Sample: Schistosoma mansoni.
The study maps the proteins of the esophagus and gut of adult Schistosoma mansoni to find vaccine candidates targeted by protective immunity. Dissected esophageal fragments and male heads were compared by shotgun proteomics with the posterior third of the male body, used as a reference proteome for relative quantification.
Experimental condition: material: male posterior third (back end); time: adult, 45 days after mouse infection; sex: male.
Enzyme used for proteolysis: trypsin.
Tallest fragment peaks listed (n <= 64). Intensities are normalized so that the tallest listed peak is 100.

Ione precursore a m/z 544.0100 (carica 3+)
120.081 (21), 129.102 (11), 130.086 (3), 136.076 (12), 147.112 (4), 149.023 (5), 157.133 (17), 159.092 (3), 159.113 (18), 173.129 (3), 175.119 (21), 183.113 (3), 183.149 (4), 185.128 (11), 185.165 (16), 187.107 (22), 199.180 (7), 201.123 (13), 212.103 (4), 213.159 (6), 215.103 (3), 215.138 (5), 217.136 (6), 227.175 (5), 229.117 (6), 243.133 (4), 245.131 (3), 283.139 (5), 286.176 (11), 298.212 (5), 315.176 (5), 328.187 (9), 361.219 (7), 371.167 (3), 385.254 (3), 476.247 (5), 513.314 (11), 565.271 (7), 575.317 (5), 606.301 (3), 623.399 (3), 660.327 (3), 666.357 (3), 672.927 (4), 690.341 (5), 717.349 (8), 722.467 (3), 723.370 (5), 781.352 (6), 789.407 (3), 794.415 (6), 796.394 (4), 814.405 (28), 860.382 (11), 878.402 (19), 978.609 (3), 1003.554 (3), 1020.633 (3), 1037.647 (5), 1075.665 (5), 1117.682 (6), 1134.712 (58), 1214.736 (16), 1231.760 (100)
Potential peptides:
- SVVIPPNALVVRPIR (confidence 99%)
Mods: none; Formula: C75H132N22O18; Calculated monoisotopic mass: 1629.0090 Da; Bonds covered: 7 of 14; Source protein: Putative leucine-rich repeat-containing protein (G4VF95); Protein positions: 531-545; Stretches of unproven order: S1-V2, N7-R12, P13-I14
Matched peaks:
a2 159.113
y1 175.119
int. VI-CO 185.165
b2 187.107
int. PN 212.103
int. VI 213.159
int. PNA 283.139
b3 286.176
y3 385.254
y12^2 672.927
y13^2 722.467
y9-NH3 1020.633
y9 1037.647
y10-NH3 1117.682
y10 1134.712
y11-NH3 1214.736
y11 1231.760
Further peaks fit a co-eluting peptide: AILVDLEPGTM[+15.9949]DSVR (3+, m/z 544.62): b2 185.128, b3 298.212, y3 361.219, y4 476.247, y7 781.352, y8 878.402